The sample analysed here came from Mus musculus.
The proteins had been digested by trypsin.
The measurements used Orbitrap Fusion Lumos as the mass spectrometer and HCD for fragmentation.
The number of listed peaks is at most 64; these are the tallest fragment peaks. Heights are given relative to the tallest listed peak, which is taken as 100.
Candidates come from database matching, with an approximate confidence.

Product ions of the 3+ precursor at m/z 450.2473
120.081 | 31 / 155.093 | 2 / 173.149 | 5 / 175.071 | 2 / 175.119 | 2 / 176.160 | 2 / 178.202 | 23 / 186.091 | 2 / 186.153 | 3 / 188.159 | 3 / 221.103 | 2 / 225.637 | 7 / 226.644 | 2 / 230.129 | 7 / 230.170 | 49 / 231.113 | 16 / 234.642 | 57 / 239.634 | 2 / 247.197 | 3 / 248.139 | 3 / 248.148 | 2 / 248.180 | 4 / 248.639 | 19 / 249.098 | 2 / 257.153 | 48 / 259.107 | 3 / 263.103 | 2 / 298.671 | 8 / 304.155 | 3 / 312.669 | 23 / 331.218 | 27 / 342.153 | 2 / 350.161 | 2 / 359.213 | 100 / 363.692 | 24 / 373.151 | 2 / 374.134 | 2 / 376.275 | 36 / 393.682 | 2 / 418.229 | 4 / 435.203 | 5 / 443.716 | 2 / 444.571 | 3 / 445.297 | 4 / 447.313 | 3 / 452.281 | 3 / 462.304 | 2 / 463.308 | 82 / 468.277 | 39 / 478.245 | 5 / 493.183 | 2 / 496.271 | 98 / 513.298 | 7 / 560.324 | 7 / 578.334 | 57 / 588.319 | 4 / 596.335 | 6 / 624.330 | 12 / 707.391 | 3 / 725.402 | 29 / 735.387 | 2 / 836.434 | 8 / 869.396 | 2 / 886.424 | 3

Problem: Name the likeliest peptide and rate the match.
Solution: (+229.16)-EHQFDSK(+229.16)
Assignment confidence: very strong, 99%
Other contenders: n/a

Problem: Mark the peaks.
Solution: 120.081 is immonium F, 230.170 is cleaved tag, 239.634 is b2-H2O++, 248.639 is b2++, 263.103 is internal FD, 304.155 is b3-NH3++, 312.669 is b3++, 331.218 is a1+, 359.213 is b1+, 376.275 is y1+, 418.229 is y5-H2O++, 435.203 is b5-NH3++, 443.716 is b5++, 444.571 is precursor-NH3+++, 445.297 is y2-H2O+, 463.308 is y2+, 468.277 is a2+, 496.271 is b2+, 560.324 is y3-H2O+, 578.334 is y3+, 596.335 is a3+, 624.330 is b3+, 707.391 is y4-H2O+, 725.402 is y4+, 836.434 is y5-NH3+, 869.396 is b5-NH3+, 886.424 is b5+

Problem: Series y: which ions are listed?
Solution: y1, y2, y3 and y4.

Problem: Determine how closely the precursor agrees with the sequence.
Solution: Against the calculated m/z of 450.2469, the error is +0.9 ppm.

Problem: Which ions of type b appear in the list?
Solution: b1, b2, b3 and b5.

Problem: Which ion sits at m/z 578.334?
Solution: m/z 578.334: y3+, the last 3 residues (DSK), charge 1+.